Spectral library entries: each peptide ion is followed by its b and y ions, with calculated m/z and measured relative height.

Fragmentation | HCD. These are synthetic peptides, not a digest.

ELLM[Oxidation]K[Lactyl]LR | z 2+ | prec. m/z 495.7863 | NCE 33
175.12 896 = y1
243.13 293 = b2
288.20 560 = y2
318.18 121 = y4++
356.22 20 = b3
374.72 351 = y5++
431.26 27 = y6++
488.32 999 = y3
635.35 997 = y4
748.44 657 = y5
861.52 20 = y6

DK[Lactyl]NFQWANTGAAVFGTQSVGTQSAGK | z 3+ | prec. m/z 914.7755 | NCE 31
147.11 212 = y1
204.13 593 = y2
275.17 208 = y3
296.16 44 = y6++
316.15 759 = b2
362.20 466 = y4
430.19 411 = b3
481.72 16 = b7++
490.26 194 = y5
532.27 19 = y11++
577.26 542 = b4
589.27 298 = b9++
591.31 118 = y6
617.78 237 = b10++
634.32 88 = y13++
648.33 787 = y7
653.30 143 = b11++
688.82 54 = b12++
705.32 281 = b5
719.37 38 = y15++
738.35 85 = b13++
747.40 491 = y8
783.40 27 = y17++
834.43 699 = y9
840.39 51 = b15++
890.92 65 = b16++
890.94 65 = y19++
891.40 394 = b6
954.95 144 = b17++
1063.54 337 = y11
1076.48 34 = b8
1120.56 999 = y12
1157.07 17 = y23++
1177.53 45 = b9
1191.06 26 = b22++
1267.63 711 = y13
1298.61 17 = b25++
1305.59 8 = b11
1366.70 168 = y14
1376.62 93 = b12
1437.73 60 = y15
1475.69 10 = b13
1508.77 30 = y16
1666.84 29 = y18

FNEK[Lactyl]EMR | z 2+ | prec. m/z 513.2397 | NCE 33
175.12 999 = y1
262.12 307 = b2
306.16 403 = y2
391.16 87 = b3
435.20 309 = y3
635.32 483 = y4
764.36 977 = y5
878.40 742 = y6

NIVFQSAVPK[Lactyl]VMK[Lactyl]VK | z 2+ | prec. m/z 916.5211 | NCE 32
147.11 333 = y1
228.13 993 = b2
246.18 37 = y2
327.20 679 = b3
446.30 165 = y3
474.27 103 = b4
487.29 23 = y7++
577.34 182 = y4
628.36 12 = b11++
676.41 190 = y5
689.36 23 = b6
693.88 24 = b12++
760.40 43 = b7
843.47 20 = b14++
859.47 30 = b8
876.52 9 = y6
973.58 999 = y7
1072.64 185 = y8
1143.68 119 = y9
1156.64 11 = b10
1230.71 163 = y10
1358.77 57 = y11
1386.74 12 = b12
1505.84 199 = y12

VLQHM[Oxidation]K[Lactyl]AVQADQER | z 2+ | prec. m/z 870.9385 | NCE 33
175.12 288 = y1
213.16 188 = b2
304.16 61 = y2
341.22 173 = b3
432.22 706 = y3
478.28 334 = b4
547.25 161 = y4
618.28 339 = y5
625.31 162 = b5
632.30 28 = y10++
655.33 27 = b11++
700.83 537 = y11++
746.34 585 = y6
764.86 52 = y12++
821.40 69 = y13++
825.43 121 = b6
845.41 545 = y7
896.47 180 = b7
916.45 791 = y8
995.53 123 = b8
1116.56 999 = y9
1123.59 60 = b9
1263.60 335 = y10
1309.66 61 = b11
1400.66 148 = y11
1528.72 30 = y12

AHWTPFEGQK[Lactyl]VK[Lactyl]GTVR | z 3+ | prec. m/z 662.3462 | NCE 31
175.12 384 = y1
209.10 324 = b2
274.19 94 = y2
297.15 41 = b5++
316.69 111 = y5++
366.22 170 = y6++
370.68 7 = b6++
375.24 95 = y3
395.18 341 = b3
432.26 978 = y4
435.20 86 = b7++
463.71 38 = b8++
466.28 164 = y7++
496.23 415 = b4
530.31 11 = y8++
593.28 24 = b5
623.34 32 = y10++
627.80 156 = b10++
632.37 999 = y5
731.44 863 = y6
740.35 176 = b6
745.40 55 = y12++
869.39 178 = b7
926.42 64 = b8
931.56 496 = y7
1054.47 157 = b9
1059.62 28 = y8
1116.64 135 = y9
1245.68 23 = y10
1254.59 93 = b10
1353.66 27 = b11
1392.75 17 = y11
1489.80 10 = y12

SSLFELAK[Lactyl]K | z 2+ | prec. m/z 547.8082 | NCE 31
147.11 293 = y1
175.07 440 = b2
288.16 317 = b3
347.23 480 = y2
404.23 57 = y6++
418.27 445 = y3
460.78 75 = y7++
474.76 9 = b8++
531.35 553 = y4
564.27 43 = b5
660.39 930 = y5
677.35 4 = b6
748.39 5 = b7
807.46 999 = y6
920.55 246 = y7
948.50 58 = b8
1007.58 29 = y8

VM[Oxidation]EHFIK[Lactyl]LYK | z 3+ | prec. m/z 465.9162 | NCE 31
147.11 746 = y1
212.13 35 = y3++
247.11 90 = b2
257.11 100 = b4++
310.18 665 = y2
330.64 50 = b5++
368.73 23 = y5++
376.15 55 = b3
387.19 6 = b6++
423.26 274 = y3
487.24 107 = b7++
510.80 445 = y7++
513.21 306 = b4
575.32 88 = y8++
623.38 683 = y4
625.32 2 = b9++
648.84 999 = y9++
660.28 138 = b5
736.46 289 = y5
773.37 93 = b6
883.53 294 = y6
973.48 61 = b7
1020.59 82 = y7
1086.57 34 = b8
1149.63 12 = y8

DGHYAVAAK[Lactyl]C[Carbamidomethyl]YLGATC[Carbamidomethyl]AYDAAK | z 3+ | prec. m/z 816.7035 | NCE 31
145.10 55 = y3++
147.11 499 = y1
173.06 138 = b2
218.15 436 = y2
289.19 209 = y3
310.11 117 = b3
322.15 42 = b6++
393.18 52 = b8++
404.21 444 = y4
473.18 117 = b4
493.24 310 = b9++
544.22 353 = b5
567.28 192 = y5
570.77 89 = y11++
638.31 195 = y6
643.28 391 = b6
654.79 141 = b11++
714.32 391 = b7
732.32 21 = y13++
739.84 22 = b13++
785.36 999 = b8
825.88 71 = b15++
832.38 225 = y14++
899.39 13 = y8
903.41 9 = y16++
985.47 320 = b9
1027.45 313 = y10
1080.46 62 = b19++
1138.53 76 = y20++

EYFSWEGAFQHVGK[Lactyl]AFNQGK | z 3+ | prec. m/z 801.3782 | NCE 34
147.11 269 = y1
204.13 361 = y2
293.11 733 = b2
332.19 205 = y3
440.18 129 = b3
446.24 386 = y4
579.31 263 = y10++
593.30 292 = y5
664.34 335 = y6
716.87 139 = y12++
752.39 59 = y13++
780.90 487 = y14++
845.42 400 = y15++
864.46 137 = y7
921.48 999 = y8
938.46 220 = y16++
981.98 297 = y17++
1020.55 539 = y9
1055.51 166 = y18++
1157.61 502 = y10
1285.66 89 = y11
1432.73 135 = y12
1560.79 61 = y14

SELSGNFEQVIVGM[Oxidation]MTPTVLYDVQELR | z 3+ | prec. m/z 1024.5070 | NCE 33
175.12 396 = y1
217.08 407 = b2
288.20 381 = y2
330.17 193 = b3
417.25 102 = y3
545.30 174 = y4
588.26 183 = b6
644.37 437 = y5
735.33 86 = b7
759.40 377 = y6
922.46 739 = y7
992.43 109 = b9
1035.55 654 = y8
1091.50 267 = b10
1134.62 245 = y9
1204.58 104 = b11
1235.66 183 = y10
1332.72 975 = y11
1433.76 177 = y12
1492.74 999 = y26++

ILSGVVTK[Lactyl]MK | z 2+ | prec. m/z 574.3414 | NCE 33
147.11 74 = y1
227.18 300 = b2
278.15 46 = y2
314.21 45 = b3
371.23 26 = b4
470.30 9 = b5
478.27 127 = y3
579.32 247 = y4
678.39 296 = y5
777.45 64 = y6
834.48 167 = y7
921.51 999 = y8
1034.59 143 = y9